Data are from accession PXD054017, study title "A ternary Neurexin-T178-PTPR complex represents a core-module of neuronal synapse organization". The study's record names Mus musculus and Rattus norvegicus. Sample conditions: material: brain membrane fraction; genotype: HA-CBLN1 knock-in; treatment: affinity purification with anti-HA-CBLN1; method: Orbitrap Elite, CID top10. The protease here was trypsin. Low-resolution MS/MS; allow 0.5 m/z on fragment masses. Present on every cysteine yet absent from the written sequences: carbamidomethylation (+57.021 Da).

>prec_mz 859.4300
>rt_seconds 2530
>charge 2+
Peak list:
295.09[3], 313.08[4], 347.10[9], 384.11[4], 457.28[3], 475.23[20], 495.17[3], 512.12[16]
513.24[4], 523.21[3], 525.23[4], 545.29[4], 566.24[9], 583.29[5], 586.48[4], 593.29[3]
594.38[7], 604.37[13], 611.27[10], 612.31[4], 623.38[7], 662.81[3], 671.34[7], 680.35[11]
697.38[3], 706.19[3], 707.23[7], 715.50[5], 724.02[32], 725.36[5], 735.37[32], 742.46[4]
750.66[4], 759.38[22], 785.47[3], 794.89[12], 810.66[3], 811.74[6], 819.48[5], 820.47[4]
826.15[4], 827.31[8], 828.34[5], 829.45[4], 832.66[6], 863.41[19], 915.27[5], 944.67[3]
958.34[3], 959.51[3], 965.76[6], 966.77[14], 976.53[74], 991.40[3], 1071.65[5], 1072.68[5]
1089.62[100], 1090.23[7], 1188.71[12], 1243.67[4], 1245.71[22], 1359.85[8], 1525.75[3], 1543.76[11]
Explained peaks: 347.10 (y3), 475.23 (y4), 604.37 (y5), 735.37 (y6), 863.41 (y7), 976.53 (y8), 1089.62 (y9), 545.29 (y9^2), 1188.71 (y10), 1245.71 (y11), 623.38 (y11^2), 1359.85 (y12), 680.35 (y12^2), 724.02 (y13^2), 759.38 (y14^2), 794.89 (y15^2), 742.46 (b8), 1243.67 (b12), 1543.76 (b15), 457.28 (y4-H2O), 1071.65 (y9-H2O), 512.12 (b6-H2O), 611.27 (b7-H2O), 725.36 (b8-NH3), 1525.75 (b15-H2O)
Putative IDs:
  EAASNGVLIQMEKGDR 0.99
Chemical formula: C70H120N22O26S; Calculated mass: 1716.8465 Da; Explained intensity: 71%; Precursor neutral mass: 1716.845 Da